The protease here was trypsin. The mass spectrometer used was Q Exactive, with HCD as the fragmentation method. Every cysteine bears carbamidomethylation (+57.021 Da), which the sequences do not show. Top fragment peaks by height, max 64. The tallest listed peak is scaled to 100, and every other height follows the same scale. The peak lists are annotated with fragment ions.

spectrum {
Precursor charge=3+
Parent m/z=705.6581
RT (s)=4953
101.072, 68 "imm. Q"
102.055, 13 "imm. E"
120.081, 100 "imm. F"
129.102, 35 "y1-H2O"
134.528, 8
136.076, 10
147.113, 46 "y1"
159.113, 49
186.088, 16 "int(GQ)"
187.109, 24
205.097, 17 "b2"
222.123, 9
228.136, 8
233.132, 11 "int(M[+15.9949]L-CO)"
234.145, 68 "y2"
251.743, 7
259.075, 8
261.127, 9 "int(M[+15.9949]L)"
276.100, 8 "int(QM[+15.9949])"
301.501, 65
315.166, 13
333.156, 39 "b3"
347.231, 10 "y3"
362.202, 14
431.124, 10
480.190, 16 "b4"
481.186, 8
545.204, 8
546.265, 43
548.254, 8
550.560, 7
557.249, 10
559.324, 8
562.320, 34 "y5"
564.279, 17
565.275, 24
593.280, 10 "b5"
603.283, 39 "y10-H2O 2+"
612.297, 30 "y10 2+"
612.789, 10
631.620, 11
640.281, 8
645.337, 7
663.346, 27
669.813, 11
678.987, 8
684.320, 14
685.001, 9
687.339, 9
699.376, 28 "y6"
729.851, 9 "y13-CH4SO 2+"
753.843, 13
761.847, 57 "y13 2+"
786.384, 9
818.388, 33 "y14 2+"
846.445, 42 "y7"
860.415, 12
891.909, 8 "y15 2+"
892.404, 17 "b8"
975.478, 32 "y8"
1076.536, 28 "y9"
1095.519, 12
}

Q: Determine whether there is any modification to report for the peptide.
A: Yes, record oxidation on M4 and oxidation on M9.

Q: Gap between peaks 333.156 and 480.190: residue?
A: The difference is 147.034, which corresponds to methionine (M) with oxidation, residue mass 147.035.

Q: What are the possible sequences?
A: FGQM[+15.9949]LGQNM[+15.9949]TEFHSQISK
Estimated probability: 99%

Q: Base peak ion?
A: m/z 120.081 is identified as imm. F, representing the immonium ion of phenylalanine.